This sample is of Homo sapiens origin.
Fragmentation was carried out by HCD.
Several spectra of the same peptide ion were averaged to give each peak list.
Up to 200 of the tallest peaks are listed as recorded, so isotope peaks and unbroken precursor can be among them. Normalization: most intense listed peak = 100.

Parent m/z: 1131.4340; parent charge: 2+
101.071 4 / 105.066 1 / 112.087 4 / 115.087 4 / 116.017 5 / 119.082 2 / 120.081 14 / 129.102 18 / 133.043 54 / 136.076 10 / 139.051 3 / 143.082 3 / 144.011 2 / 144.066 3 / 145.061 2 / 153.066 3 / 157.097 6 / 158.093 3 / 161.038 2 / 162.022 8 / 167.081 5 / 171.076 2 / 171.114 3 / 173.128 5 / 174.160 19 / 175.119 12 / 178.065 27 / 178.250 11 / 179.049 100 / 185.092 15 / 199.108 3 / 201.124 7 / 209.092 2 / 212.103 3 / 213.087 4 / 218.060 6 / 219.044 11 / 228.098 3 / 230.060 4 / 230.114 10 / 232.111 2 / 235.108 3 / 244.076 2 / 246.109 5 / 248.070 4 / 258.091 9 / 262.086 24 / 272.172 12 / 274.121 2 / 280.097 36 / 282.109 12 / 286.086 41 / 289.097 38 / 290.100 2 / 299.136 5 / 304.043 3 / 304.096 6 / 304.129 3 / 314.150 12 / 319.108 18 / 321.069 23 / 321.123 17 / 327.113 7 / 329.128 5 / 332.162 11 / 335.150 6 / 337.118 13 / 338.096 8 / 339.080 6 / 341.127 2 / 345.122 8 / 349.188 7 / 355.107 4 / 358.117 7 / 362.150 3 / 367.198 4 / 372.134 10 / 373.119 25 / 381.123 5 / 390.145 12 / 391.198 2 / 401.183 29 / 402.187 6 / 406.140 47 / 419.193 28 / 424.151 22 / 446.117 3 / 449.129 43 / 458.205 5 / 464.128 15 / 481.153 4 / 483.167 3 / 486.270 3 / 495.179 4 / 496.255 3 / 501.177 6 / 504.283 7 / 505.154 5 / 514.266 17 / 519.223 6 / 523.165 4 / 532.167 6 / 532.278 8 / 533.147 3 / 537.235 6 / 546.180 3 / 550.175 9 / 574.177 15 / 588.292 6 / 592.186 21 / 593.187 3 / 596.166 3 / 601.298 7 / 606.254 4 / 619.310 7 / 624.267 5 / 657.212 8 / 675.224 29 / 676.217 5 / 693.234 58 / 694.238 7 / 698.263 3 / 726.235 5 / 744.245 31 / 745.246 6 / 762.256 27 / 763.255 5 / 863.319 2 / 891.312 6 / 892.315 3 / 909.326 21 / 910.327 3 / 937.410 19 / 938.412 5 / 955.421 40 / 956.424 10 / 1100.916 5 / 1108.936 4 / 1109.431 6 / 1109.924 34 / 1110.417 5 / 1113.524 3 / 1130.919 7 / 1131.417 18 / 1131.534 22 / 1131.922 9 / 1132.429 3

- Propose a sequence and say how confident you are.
  [Acetyl]-TC[Carbamidomethyl]C[Carbamidomethyl]QTSFC[Carbamidomethyl]GYPSFSISGTC[Carbamidomethyl] - very strong

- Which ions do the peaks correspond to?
  * 101.071 = immonium Q
* 120.081 = immonium F
* 133.043 = immonium C(cam)
* 136.076 = immonium Y
* 144.066 = b1
* 145.061 = SG internal
* 157.097 = PS-CO internal
* 161.038 = y1-H2O
* 167.081 = PS-H2O internal
* 173.128 = SI-CO internal
* 179.049 = y1
* 185.092 = PS internal
* 201.124 = SI internal
* 212.103 = QT-H2O internal
* 218.060 = C[Carbamidomethyl]G internal
* 228.098 = SGT-H2O internal
* 230.114 = QT internal
* 235.108 = SF internal
* 246.109 = SGT internal
* 262.086 = y2-H2O
* 280.097 = y2
* 286.086 = b2-H2O
* 289.097 = C[Carbamidomethyl]Q internal
* 290.100 = C[Carbamidomethyl]Q internal 13C
* 304.096 = b2
* 314.150 = PSF-H2O internal
* 319.108 = y3-H2O
* 321.069 = C[Carbamidomethyl]C[Carbamidomethyl] internal
* 332.162 = PSF internal
* 337.118 = y3
* 372.134 = C[Carbamidomethyl]QT-H2O internal
* 381.123 = C[Carbamidomethyl]GY internal
* 390.145 = C[Carbamidomethyl]QT internal
* 406.140 = y4-H2O
* 419.193 = PSFS internal
* 424.151 = y4
* 446.117 = b3-H2O
* 449.129 = C[Carbamidomethyl]C[Carbamidomethyl]Q internal
* 464.128 = b3
* 519.223 = y5-H2O
* 532.278 = PSFSI internal
* 537.235 = y5
* 550.175 = C[Carbamidomethyl]C[Carbamidomethyl]QT internal
* 574.177 = b4-H2O
* 592.186 = b4
* 593.187 = b4 13C
* 606.254 = y6-H2O
* 619.310 = PSFSIS internal
* 624.267 = y6
* 675.224 = b5-H2O
* 676.217 = b5-H2O 13C
* 693.234 = b5
* 694.238 = b5 13C
* 762.256 = b6-H2O
* 763.255 = b6-H2O 13C
* 909.326 = b7-H2O
* 910.327 = b7-H2O 13C
* 937.410 = y9-H2O
* 938.412 = y9-H2O 13C
* 955.421 = y9
* 956.424 = y9 13C

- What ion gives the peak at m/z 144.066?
  m/z: 144.066 | Ion: b1 | Description: the first residue (T), charge 1+

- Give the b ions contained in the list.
  b1, b2, b3, b4 and b5.

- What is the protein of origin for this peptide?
  Keratin-associated protein 1-5 (KRTAP1-5, Q9BYS1), residues 2 to 20.